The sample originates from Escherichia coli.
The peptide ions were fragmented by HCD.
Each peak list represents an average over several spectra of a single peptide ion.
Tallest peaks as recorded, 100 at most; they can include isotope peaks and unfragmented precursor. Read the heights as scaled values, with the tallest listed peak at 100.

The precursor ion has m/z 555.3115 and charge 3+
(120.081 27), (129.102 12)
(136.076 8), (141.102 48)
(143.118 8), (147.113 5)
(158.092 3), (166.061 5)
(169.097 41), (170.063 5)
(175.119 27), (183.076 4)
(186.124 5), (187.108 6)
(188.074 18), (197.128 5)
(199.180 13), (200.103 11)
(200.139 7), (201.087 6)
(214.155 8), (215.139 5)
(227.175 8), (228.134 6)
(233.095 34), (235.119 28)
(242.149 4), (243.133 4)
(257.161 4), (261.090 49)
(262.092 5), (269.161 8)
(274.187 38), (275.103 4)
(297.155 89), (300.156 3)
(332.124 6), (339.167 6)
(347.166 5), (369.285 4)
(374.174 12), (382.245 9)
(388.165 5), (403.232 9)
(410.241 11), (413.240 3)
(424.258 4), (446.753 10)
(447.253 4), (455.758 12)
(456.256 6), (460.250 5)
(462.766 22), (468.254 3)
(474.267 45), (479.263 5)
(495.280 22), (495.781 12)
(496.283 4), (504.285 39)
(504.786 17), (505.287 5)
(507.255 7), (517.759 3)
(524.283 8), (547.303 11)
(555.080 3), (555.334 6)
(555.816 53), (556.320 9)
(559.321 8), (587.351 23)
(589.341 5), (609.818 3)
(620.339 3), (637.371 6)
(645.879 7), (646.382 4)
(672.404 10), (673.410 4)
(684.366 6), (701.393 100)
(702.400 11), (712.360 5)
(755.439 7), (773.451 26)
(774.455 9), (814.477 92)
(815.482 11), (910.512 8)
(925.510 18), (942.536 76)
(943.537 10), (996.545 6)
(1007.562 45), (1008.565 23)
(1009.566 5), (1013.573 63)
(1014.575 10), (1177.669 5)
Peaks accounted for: 175.119 -> y1 +R | 347.166 -> y3 +GD | 460.250 -> y4 +L | 559.321 -> y5 +V | 672.404 -> y6 +I | 773.451 -> y7 +T | 910.512 -> y8 +H | 455.758 -> y8²⁺ | 1007.562 -> y9 +P | 504.285 -> y9²⁺ | 1177.669 -> y11 +GI | 589.341 -> y11²⁺ | 645.879 -> y12²⁺ +I | 261.090 -> b2 +ME | 374.174 -> b3 +L | 158.092 -> y1-NH3 | 755.439 -> y7-H2O | 446.753 -> y8-H2O²⁺ | 495.280 -> y9-H2O²⁺ | 637.371 -> y12-NH3²⁺ | 233.095 -> a2 | 413.240 -> internal ELIG | 262.092 -> b2+i | 447.253 -> y8-H2O²⁺+i | 456.256 -> y8²⁺+i | 495.781 -> y9-H2O²⁺+i | 496.283 -> y9-H2O²⁺+2i | 504.786 -> y9²⁺+i | 505.287 -> y9²⁺+2i | 646.382 -> y12²⁺+i | 673.410 -> y6+i | 774.455 -> y7+i | 1008.565 -> y9+i | 1009.566 -> y9+2i
Candidates:
- MELIGIPHTIVLGDR	99%
Modified residues: none | Chemical formula: C74H126N20O21S | Calculated mass: 1662.9127 Da | Cleavages seen: 11 of 14 | From protein: Proline--tRNA ligase (proS, P16659) | Position in protein: 523-537